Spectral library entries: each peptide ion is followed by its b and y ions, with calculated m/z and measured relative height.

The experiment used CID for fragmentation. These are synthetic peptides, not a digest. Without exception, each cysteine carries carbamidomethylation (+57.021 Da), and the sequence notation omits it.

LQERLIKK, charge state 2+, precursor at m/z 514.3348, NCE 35
mass:147.113 y:4 label:y1
mass:242.150 y:9 label:b2
mass:275.208 y:9 label:y2
mass:371.193 y:4 label:b3
mass:388.292 y:2 label:y3
mass:393.763 y:1 label:y6^2+
mass:441.282 y:7 label:b7^2+
mass:457.793 y:8 label:y7^2+
mass:501.376 y:3 label:y4
mass:527.294 y:4 label:b4
mass:640.378 y:21 label:b5
mass:657.477 y:9 label:y5
mass:753.462 y:66 label:b6
mass:786.520 y:12 label:y6
mass:881.557 y:100 label:b7

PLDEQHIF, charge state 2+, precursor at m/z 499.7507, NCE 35
mass:166.086 y:25 label:y1
mass:211.144 y:12 label:b2
mass:272.648 y:1 label:y4^2+
mass:279.170 y:12 label:y2
mass:326.171 y:10 label:b3
mass:337.169 y:1 label:y5^2+
mass:360.669 y:66 label:b6^2+
mass:394.682 y:4 label:y6^2+
mass:416.229 y:7 label:y3
mass:417.211 y:100 label:b7^2+
mass:451.224 y:4 label:y7^2+
mass:455.214 y:11 label:b4
mass:544.288 y:3 label:y4
mass:583.272 y:6 label:b5
mass:673.330 y:6 label:y5
mass:720.331 y:66 label:b6
mass:788.357 y:44 label:y6
mass:833.415 y:19 label:b7
mass:901.441 y:8 label:y7

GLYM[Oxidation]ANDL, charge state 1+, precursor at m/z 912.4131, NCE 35
mass:334.176 y:2 label:b3
mass:432.209 y:2 label:y4
mass:481.212 y:18 label:b4
mass:552.249 y:25 label:b5
mass:579.244 y:32 label:y5
mass:666.292 y:29 label:b6
mass:742.308 y:41 label:y6
mass:781.319 y:100 label:b7
mass:855.392 y:5 label:y7

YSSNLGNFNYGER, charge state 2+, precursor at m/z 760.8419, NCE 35
mass:251.103 y:3 label:b2
mass:304.162 y:2 label:y2
mass:361.183 y:14 label:y3
mass:450.204 y:2 label:y7^2+
mass:452.178 y:5 label:b4
mass:524.246 y:16 label:y4
mass:535.257 y:5 label:y9^2+
mass:565.262 y:11 label:b5
mass:592.278 y:8 label:y10^2+
mass:622.283 y:2 label:b6
mass:635.794 y:31 label:y11^2+
mass:638.289 y:25 label:y5
mass:679.310 y:12 label:y12^2+
mass:736.326 y:8 label:b7
mass:785.358 y:27 label:y6
mass:883.394 y:4 label:b8
mass:899.401 y:21 label:y7
mass:956.422 y:100 label:y8
mass:997.437 y:3 label:b9
mass:1069.506 y:20 label:y9
mass:1160.501 y:3 label:b10
mass:1183.549 y:7 label:y10
mass:1270.581 y:3 label:y11
mass:1346.565 y:3 label:b12

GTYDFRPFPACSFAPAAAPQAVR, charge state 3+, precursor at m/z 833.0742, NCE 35
mass:440.754 y:26 label:y9^2+
mass:476.272 y:4 label:y10^2+
mass:570.336 y:18 label:y5
mass:641.373 y:12 label:y6
mass:656.793 y:3 label:b11^2+
mass:700.309 y:3 label:b12^2+
mass:712.410 y:11 label:y7
mass:740.336 y:2 label:b6
mass:757.383 y:5 label:y15^2+
mass:773.843 y:12 label:b13^2+
mass:783.447 y:4 label:y8
mass:809.361 y:100 label:b14^2+
mass:857.888 y:1 label:b15^2+
mass:879.443 y:3 label:y17^2+
mass:880.500 y:81 label:y9
mass:893.406 y:8 label:b16^2+
mass:928.925 y:13 label:b17^2+
mass:951.537 y:11 label:y10
mass:964.443 y:16 label:b18^2+
mass:984.457 y:4 label:b8
mass:1031.028 y:3 label:y19^2+
mass:1098.605 y:2 label:y11
mass:1112.518 y:1 label:b21^2+
mass:1152.547 y:1 label:b10
mass:1185.637 y:1 label:y12
mass:1546.678 y:3 label:b13
mass:1617.715 y:11 label:b14

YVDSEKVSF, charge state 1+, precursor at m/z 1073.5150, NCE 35
mass:378.166 y:3 label:b3
mass:465.198 y:1 label:b4
mass:480.282 y:5 label:y4
mass:594.241 y:13 label:b5
mass:609.324 y:1 label:y5
mass:696.356 y:6 label:y6
mass:722.336 y:17 label:b6
mass:811.383 y:5 label:y7
mass:821.404 y:100 label:b7
mass:908.436 y:33 label:b8

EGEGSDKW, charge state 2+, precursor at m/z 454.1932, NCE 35
mass:187.071 y:13 label:b2
mass:205.097 y:100 label:y1
mass:316.114 y:6 label:b3
mass:333.192 y:21 label:y2
mass:352.148 y:12 label:b7^2+
mass:361.161 y:19 label:y6^2+
mass:373.135 y:1 label:b4
mass:389.672 y:4 label:y7^2+
mass:448.219 y:49 label:y3
mass:535.251 y:28 label:y4
mass:575.194 y:5 label:b6
mass:592.273 y:51 label:y5
mass:703.289 y:22 label:b7
mass:721.315 y:6 label:y6
mass:778.337 y:2 label:y7

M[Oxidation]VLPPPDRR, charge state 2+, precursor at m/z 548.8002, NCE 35
mass:175.119 y:13 label:y1
mass:247.111 y:20 label:b2
mass:272.154 y:7 label:y4^2+
mass:331.220 y:100 label:y2
mass:360.195 y:33 label:b3
mass:369.206 y:80 label:y6^2+
mass:425.748 y:13 label:y7^2+
mass:475.283 y:13 label:y8^2+
mass:640.353 y:7 label:y5
mass:737.405 y:40 label:y6
mass:766.380 y:27 label:b7
mass:850.489 y:7 label:y7
mass:922.482 y:7 label:b8

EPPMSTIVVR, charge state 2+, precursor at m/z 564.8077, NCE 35
mass:175.119 y:12 label:y1
mass:227.103 y:1 label:b2
mass:274.187 y:23 label:y2
mass:373.256 y:29 label:y3
mass:451.760 y:100 label:y8^2+
mass:455.196 y:2 label:b4
mass:486.340 y:13 label:y4
mass:500.286 y:2 label:y9^2+
mass:542.228 y:5 label:b5
mass:587.388 y:17 label:y5
mass:674.420 y:16 label:y6
mass:805.460 y:4 label:y7
mass:902.513 y:12 label:y8
mass:999.566 y:2 label:y9

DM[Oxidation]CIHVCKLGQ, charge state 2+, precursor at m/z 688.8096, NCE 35
mass:204.098 y:4 label:y2
mass:263.070 y:9 label:b2
mass:317.182 y:9 label:y3
mass:352.692 y:3 label:y6^2+
mass:421.221 y:8 label:y7^2+
mass:423.100 y:17 label:b3
mass:445.277 y:36 label:y4
mass:466.675 y:1 label:b7^2+
mass:477.763 y:3 label:y8^2+
mass:530.722 y:10 label:b8^2+
mass:536.184 y:10 label:b4
mass:557.778 y:41 label:y9^2+
mass:587.264 y:78 label:b9^2+
mass:605.308 y:71 label:y5
mass:615.775 y:6 label:b10^2+
mass:631.296 y:100 label:y10^2+
mass:673.243 y:37 label:b5
mass:704.376 y:50 label:y6
mass:772.312 y:47 label:b6
mass:841.435 y:86 label:y7
mass:932.342 y:29 label:b7
mass:954.519 y:17 label:y8
mass:1060.437 y:22 label:b8
mass:1114.550 y:9 label:y9
mass:1173.521 y:8 label:b9
mass:1230.543 y:3 label:b10
mass:1261.585 y:3 label:y10

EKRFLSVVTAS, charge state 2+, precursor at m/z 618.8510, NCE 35
mass:278.135 y:3 label:y3
mass:377.203 y:5 label:y4
mass:414.246 y:6 label:b3
mass:430.753 y:6 label:b7^2+
mass:476.271 y:3 label:y5
mass:480.287 y:20 label:b8^2+
mass:530.811 y:27 label:b9^2+
mass:554.330 y:10 label:y10^2+
mass:561.314 y:5 label:b4
mass:563.304 y:5 label:y6
mass:566.330 y:100 label:b10^2+
mass:674.398 y:9 label:b5
mass:761.430 y:2 label:b6
mass:860.499 y:17 label:b7
mass:959.567 y:39 label:b8
mass:979.557 y:2 label:y9
mass:1060.615 y:3 label:b9

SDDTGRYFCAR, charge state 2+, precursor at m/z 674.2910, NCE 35
mass:406.187 y:2 label:y3
mass:465.224 y:1 label:y7^2+
mass:515.748 y:100 label:y8^2+
mass:551.717 y:1 label:b9^2+
mass:553.255 y:4 label:y4
mass:573.261 y:65 label:y9^2+
mass:630.775 y:1 label:y10^2+
mass:632.263 y:3 label:b6
mass:716.318 y:9 label:y5
mass:942.395 y:2 label:b8
mass:1102.426 y:1 label:b9
mass:1173.463 y:3 label:b10

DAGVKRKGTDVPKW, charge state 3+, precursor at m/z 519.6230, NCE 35
mass:187.071 y:3 label:b2
mass:205.097 y:20 label:y1
mass:244.093 y:6 label:b3
mass:333.192 y:5 label:y2
mass:343.161 y:5 label:b4
mass:378.230 y:5 label:b7^2+
mass:430.245 y:8 label:y3
mass:457.264 y:31 label:b9^2+
mass:465.756 y:6 label:y8^2+
mass:471.256 y:3 label:b5
mass:529.313 y:9 label:y4
mass:543.806 y:3 label:y9^2+
mass:564.312 y:34 label:b11^2+
mass:607.854 y:12 label:y10^2+
mass:612.838 y:17 label:b12^2+
mass:627.357 y:2 label:b6
mass:657.388 y:6 label:y11^2+
mass:676.886 y:100 label:b13^2+
mass:685.899 y:34 label:y12^2+
mass:802.409 y:3 label:y7
mass:913.521 y:2 label:b9
mass:1028.548 y:9 label:b10
mass:1127.617 y:18 label:b11

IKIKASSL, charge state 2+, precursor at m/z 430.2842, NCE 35
mass:132.102 y:2 label:y1
mass:219.134 y:3 label:y2
mass:242.186 y:20 label:b2
mass:355.270 y:7 label:b3
mass:364.737 y:4 label:b7^2+
mass:373.742 y:36 label:y7^2+
mass:377.203 y:1 label:y4
mass:483.365 y:3 label:b4
mass:505.298 y:13 label:y5
mass:554.402 y:1 label:b5
mass:618.382 y:100 label:y6
mass:641.434 y:3 label:b6
mass:728.466 y:4 label:b7
mass:746.477 y:7 label:y7